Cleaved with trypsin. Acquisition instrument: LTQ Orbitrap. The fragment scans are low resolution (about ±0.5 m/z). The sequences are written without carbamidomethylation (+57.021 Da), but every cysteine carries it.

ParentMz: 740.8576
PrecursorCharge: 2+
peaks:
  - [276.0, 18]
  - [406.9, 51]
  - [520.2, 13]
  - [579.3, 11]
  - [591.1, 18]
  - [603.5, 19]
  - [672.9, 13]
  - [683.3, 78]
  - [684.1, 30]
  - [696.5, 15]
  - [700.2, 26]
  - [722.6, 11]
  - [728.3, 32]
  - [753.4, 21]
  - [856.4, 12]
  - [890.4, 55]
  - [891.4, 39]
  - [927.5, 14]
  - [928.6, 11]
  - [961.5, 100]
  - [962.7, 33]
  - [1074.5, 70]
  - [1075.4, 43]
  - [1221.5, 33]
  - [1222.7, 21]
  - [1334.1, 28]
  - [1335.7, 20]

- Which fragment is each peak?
  696.5  y(6)
753.4  y(7)
890.4  y(8)
961.5  y(9)
1074.5  y(10)
603.5  y(11)++
683.3  y(12)++
276.0  b(2)
406.9  b(3)
520.2  b(4)
591.1  b(5)
728.3  b(6)
856.4  b(8)
927.5  b(9)
1221.5  b(11)
700.2  a(6)
891.4  y(8) isotope
962.7  y(9) isotope
1075.4  y(10) isotope
1222.7  b(11) isotope

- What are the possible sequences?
  DCMIAHGAAFFLK [confident, 99%]

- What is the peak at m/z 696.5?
  Identity of m/z 696.5: y(6) - the last 6 residues (AAFFLK), charge 1+.

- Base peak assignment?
  The m/z 961.5 peak is y(9), meaning the last 9 residues (AHGAAFFLK), charge 1+.

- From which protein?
  DNA-directed RNA polymerase subunit beta (LOC_Os03g44484, Q10G20), residues 1129 to 1141; it is shared, with other genes numbering 2.

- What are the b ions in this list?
  b2, b3, b4, b5, b6, b8, b9 and b11.